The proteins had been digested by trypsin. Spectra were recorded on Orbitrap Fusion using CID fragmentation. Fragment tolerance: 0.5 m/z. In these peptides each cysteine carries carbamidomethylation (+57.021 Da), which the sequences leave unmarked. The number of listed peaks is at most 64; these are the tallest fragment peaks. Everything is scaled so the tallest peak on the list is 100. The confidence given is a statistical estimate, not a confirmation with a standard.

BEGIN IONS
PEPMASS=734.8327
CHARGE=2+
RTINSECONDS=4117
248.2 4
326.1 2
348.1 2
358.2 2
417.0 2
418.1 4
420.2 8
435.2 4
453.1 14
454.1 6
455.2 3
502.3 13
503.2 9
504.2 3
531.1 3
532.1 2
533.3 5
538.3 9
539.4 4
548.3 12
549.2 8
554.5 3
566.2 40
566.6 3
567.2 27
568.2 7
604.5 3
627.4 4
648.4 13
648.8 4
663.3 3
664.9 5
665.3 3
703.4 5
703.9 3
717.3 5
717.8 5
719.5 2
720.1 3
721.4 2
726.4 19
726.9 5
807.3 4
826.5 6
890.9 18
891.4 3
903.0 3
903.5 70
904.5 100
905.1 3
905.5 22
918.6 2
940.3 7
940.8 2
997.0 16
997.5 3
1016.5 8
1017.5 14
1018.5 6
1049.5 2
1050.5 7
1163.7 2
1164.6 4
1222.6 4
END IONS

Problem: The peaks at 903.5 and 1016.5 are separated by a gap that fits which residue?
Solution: A gap of 113.0 fits leucine or isoleucine (L/I), residue mass 113.1.

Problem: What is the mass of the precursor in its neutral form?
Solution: 1467.651 Da, from (m/z − 1.00728) × 2.

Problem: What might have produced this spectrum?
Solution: SSMM[Oxidation]IPSDALGDTK
Confidence: fairly confident, 85%
Competing matches: SSM[Oxidation]MIPSDALGDTK [doubtful, 10%]
Positional isomers that this scan does not fully resolve.

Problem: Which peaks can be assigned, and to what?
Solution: 248.2 (y2), 420.2 (y4), 435.2 (b4-H2O), 453.1 (b4), 533.3 (y5), 538.3 (a5), 548.3 (b5-H2O), 566.2 (b5), 604.5 (y6), 663.3 (b6), 903.5 (y9), 1016.5 (y10), 1049.5 (b10), 1163.7 (y11)

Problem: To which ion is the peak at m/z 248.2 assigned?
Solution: The ion observed at m/z 248.2 is y2. It represents the last 2 residues (TK), charge 1+.

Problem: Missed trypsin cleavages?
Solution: No site was missed.

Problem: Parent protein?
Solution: Glutathione peroxidase (AB1Y20_021876, A0AB34JJK8), residues 74 to 87.